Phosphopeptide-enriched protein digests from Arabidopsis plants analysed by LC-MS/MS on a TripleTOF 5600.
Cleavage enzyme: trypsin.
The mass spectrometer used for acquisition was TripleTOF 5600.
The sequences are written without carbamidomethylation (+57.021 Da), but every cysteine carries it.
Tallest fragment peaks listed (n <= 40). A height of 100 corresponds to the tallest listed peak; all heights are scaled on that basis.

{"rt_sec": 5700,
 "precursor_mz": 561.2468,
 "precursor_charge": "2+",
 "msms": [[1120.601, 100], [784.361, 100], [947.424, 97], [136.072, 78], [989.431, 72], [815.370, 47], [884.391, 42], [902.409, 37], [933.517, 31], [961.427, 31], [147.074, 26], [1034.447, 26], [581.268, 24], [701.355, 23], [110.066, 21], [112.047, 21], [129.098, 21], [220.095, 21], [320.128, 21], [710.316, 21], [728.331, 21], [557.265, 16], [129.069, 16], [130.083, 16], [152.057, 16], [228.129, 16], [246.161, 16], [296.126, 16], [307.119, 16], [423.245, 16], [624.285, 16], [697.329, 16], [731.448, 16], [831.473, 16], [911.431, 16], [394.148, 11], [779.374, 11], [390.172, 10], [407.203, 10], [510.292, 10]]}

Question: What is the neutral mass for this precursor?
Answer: 1120.479 Da. Working: subtract the proton mass 1.00728 from the m/z, then multiply by 2.

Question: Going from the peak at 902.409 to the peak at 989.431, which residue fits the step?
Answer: The residue mass of serine (S) is 87.032, which matches the gap of 87.022.

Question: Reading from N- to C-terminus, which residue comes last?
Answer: The residue is glycine (G).

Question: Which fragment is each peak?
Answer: {"220.095": "y3 +SGG", "307.119": "y4 +S", "697.329": "y7 +RFS", "784.361": "y8 +S", "947.424": "y9 +Y", "1034.447": "y10 +S", "581.268": "b5", "728.331": "b6 +F", "815.370": "b7 +S", "902.409": "b8 +S", "989.431": "b9 +S", "320.128": "b3-H2O", "710.316": "b6-H2O", "884.391": "b8-H2O", "147.074": "a2", "407.203": "int(YSR)"}

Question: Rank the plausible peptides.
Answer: SSYSRFSSSGG (confidence 99%)

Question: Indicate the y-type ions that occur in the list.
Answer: y3, y4, y7, y8, y9 and y10.

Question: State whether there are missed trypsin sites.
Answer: 1, on the C-terminal side of R5.